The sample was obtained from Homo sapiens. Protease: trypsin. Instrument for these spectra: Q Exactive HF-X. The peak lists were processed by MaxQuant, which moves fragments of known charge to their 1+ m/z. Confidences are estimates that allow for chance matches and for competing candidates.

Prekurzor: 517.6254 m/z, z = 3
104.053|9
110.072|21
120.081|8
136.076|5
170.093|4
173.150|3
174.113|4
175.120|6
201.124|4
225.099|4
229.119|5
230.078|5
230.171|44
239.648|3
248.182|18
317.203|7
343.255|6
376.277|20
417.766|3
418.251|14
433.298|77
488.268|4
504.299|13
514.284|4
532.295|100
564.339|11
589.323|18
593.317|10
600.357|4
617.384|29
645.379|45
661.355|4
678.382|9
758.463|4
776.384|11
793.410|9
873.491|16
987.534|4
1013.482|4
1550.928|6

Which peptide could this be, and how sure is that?
  [TMT6plex]-STNILDNMGK[TMT6plex]	99%

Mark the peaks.
- y1 +K[TMT6plex], 376.277
- y2 +G, 433.298
- y3 +M, 564.339
- y4 +N, 678.382
- y5 +D, 793.410
- b1 +[TMT6plex]-S, 317.203
- b2 +T, 418.251
- b3 +N, 532.295
- b4 +I, 645.379
- b5 +L, 758.463
- b6 +D, 873.491
- b7 +N, 987.534
- y4-NH3, 661.355
- y5-NH3, 776.384
- b3-H2O, 514.284
- a3, 504.299
- a4, 617.384
- internal LD-CO, 201.124
- internal LD, 229.119
- internal DN, 230.078
- immonium M, 104.053
- tag ion, 230.171

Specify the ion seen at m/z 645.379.
mz=645.379; ion=b4; description=the first 4 residues (STNI), charge 1+

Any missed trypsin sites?
No missed sites.

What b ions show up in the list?
b1, b2, b3, b4, b5, b6 and b7.

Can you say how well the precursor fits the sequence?
Calculated m/z: 517.6253; error: +0.3 ppm.